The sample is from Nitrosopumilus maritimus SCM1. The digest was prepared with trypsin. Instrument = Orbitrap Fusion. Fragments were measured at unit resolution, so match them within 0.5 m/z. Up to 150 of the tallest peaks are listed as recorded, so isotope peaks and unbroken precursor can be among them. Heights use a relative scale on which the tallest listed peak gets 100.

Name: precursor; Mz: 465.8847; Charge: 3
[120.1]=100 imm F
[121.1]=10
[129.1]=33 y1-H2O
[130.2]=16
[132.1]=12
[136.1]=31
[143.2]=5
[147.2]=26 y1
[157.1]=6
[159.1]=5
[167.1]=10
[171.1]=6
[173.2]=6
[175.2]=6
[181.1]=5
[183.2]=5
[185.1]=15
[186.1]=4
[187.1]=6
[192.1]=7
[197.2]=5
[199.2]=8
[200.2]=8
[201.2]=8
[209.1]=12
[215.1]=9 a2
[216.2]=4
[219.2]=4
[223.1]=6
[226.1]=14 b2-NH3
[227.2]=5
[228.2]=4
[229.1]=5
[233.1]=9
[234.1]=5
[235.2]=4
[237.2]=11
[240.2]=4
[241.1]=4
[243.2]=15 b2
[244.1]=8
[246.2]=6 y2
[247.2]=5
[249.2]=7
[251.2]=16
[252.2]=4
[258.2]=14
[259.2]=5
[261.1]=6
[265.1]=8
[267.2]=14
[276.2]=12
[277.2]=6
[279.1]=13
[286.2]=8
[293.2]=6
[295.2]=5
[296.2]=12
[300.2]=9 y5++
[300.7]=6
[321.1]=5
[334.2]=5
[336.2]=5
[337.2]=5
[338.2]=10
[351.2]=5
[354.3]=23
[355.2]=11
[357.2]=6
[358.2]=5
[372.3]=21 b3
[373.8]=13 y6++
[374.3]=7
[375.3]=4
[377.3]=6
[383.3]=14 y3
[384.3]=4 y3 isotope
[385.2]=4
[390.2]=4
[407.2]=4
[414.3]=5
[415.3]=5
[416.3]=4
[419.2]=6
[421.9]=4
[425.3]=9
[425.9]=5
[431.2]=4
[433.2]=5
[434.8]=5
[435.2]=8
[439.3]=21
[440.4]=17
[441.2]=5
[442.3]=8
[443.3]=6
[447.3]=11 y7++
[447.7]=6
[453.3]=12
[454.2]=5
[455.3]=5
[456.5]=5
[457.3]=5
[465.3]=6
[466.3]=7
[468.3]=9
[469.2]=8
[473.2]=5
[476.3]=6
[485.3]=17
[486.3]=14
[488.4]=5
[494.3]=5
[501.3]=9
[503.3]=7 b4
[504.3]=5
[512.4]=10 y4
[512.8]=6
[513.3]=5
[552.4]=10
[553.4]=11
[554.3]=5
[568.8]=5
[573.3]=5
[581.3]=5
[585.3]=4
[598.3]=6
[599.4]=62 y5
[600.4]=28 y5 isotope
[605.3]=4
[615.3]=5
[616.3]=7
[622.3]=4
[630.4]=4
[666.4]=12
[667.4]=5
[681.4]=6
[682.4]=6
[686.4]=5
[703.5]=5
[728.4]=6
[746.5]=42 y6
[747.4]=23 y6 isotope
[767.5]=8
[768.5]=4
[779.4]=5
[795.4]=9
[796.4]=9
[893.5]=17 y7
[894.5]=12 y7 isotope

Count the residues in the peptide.
Number of residues: 11.

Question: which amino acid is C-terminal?
Lysine, written K.

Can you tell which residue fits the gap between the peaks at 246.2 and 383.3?
It works out to 137.1, which fits histidine (H) (residue mass 137.1).

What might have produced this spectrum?
NQEMFFSEHVK
Confidence in the match: firm, 99%
Other candidates: none close

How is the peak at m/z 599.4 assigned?
The peak at m/z 599.4 is the ion y5, which here means the last 5 residues (SEHVK), charge 1+.